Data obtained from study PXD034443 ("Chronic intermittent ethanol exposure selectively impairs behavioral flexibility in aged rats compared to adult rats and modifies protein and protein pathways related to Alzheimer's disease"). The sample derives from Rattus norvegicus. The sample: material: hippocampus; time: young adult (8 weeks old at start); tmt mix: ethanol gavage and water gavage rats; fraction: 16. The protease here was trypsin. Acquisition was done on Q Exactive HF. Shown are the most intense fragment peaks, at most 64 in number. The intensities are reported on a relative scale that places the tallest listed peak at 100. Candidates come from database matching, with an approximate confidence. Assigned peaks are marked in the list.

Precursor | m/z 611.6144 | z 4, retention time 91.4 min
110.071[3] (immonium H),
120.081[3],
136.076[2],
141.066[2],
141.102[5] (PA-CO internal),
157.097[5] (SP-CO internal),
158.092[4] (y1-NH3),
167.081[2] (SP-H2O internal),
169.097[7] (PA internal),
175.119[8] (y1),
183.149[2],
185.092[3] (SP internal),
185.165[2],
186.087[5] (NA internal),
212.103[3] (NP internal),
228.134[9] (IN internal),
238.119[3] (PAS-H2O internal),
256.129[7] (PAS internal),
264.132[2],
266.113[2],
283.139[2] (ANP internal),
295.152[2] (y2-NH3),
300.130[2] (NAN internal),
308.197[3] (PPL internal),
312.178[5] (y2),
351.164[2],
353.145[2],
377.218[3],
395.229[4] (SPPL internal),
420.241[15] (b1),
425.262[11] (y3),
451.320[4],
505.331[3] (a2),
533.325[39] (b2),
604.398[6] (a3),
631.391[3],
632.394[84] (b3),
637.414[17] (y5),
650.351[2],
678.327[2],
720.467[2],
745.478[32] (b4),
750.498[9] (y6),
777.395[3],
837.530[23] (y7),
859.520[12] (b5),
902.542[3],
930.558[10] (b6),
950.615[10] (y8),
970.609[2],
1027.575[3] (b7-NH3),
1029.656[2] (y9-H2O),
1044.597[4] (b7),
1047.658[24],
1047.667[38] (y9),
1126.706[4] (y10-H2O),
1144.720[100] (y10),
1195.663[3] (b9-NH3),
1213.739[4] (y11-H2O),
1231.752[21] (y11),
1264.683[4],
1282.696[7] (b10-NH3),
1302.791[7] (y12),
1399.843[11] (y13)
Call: (tmtpro)-DIVINANPASPPLSLLVLHR (99%)
Modified residues: a TMTpro tag on the N-terminus
Matched intensity: 89%
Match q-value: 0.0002
Neutral mass: 2442.428 Da